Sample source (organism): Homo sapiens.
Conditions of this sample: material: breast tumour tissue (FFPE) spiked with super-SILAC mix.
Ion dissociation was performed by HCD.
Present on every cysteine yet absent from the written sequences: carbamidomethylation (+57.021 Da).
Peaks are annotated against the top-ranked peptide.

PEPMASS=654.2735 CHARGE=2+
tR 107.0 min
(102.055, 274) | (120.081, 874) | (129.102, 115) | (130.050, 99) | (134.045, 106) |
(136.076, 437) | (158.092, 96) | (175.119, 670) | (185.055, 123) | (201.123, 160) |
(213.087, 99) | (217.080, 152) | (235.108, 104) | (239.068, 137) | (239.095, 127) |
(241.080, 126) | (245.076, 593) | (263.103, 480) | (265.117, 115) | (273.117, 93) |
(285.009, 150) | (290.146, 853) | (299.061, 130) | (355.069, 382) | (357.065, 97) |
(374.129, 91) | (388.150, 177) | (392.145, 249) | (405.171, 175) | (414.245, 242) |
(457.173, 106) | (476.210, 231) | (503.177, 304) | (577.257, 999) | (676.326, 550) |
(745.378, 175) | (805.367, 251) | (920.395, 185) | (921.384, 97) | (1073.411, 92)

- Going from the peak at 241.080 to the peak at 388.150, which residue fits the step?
  Delta = 147.070; match: phenylalanine (F) (residue mass 147.068).

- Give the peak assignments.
  y1 = 175.119, y2 = 290.146, y3 = 405.171, y4 = 476.210, y5 = 577.257, y6 = 676.326, y7 = 805.367, y8 = 920.395, b2 = 241.080, b3 = 388.150, b4 = 503.177, y1-NH3 = 158.092, y2-NH3 = 273.117, a2 = 213.087, VT internal = 201.123, DE-CO internal = 217.080, FD-CO internal = 235.108, DE internal = 245.076, FD internal = 263.103, EFD internal = 392.145, Imm-E = 102.055, Imm-F = 120.081

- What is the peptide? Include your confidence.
  * (pyro)-QEFDEVTADDR (confident, 99%)